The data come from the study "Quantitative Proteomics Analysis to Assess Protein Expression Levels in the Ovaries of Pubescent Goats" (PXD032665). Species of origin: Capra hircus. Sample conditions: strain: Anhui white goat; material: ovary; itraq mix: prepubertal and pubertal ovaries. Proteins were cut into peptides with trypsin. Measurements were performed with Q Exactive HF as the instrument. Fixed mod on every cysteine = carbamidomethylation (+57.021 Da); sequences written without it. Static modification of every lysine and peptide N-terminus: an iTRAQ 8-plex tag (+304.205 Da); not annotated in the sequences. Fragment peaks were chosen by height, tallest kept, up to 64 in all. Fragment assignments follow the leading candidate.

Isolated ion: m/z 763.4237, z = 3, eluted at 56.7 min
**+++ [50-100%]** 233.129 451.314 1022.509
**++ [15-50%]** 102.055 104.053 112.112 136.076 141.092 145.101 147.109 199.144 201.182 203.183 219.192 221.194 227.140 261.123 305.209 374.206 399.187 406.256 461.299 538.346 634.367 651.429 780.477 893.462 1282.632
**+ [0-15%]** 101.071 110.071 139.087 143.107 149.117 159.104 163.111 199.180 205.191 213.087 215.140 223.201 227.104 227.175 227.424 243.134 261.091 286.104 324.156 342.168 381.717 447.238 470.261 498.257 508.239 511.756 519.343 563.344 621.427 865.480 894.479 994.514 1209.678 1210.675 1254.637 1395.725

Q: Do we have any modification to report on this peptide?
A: No, there is none to report.

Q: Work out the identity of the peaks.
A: 451.314 (y1) | 538.346 (y2) | 651.429 (y3) | 780.477 (y4) | 406.256 (b1) | 519.343 (b2) | 634.367 (b3) | 893.462 (b5) | 1022.509 (b6) | 1282.632 (b8) | 1395.725 (b9) | 994.514 (a6) | 374.206 (int(PYL)) | 101.071 (immonium Q) | 102.055 (immonium E) | 104.053 (immonium M) | 136.076 (immonium Y) | 305.209 (whole tag)

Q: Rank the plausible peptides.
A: TLDQMEPYLLELSK [secure, 99%]